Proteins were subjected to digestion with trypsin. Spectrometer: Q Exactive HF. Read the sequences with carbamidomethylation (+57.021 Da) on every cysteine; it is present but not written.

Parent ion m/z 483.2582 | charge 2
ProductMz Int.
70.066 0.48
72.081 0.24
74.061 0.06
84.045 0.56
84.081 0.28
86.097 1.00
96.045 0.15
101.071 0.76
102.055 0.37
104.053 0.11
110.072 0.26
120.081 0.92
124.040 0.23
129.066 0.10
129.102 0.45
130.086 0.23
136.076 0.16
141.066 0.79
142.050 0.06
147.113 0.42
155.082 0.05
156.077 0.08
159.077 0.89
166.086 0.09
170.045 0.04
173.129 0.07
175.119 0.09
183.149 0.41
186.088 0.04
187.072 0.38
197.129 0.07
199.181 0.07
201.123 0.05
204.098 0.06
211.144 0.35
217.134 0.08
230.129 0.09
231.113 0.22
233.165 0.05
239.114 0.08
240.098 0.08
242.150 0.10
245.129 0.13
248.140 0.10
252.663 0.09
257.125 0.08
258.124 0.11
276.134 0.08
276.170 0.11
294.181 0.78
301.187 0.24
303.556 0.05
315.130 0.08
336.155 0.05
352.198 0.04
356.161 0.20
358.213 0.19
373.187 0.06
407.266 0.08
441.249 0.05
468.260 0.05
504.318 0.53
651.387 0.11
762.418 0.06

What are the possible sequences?
GEQFPIFK
Certainty: 99%

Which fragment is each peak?
147.113 y1, 294.181 y2, 407.266 y3, 504.318 y4, 252.663 y4++, 651.387 y5, 187.072 b2, 315.130 b3, 129.102 y1-H2O, 130.086 y1-NH3, 276.170 y2-H2O, 762.418 y6-NH3, 159.077 a2, 183.149 int(PI-CO), 211.144 int(PI), 217.134 int(FP-CO), 245.129 int(FP), 248.140 int(QF-CO), 276.134 int(QF), 358.213 int(FPI), 373.187 int(QFP), 70.066 immonium P, 84.045 immonium E-H2O, 84.081 immonium K-NH3, 86.097 immonium L/I, 101.071 immonium Q, 102.055 immonium E, 120.081 immonium F

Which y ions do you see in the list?
y1, y2, y3, y4 and y5.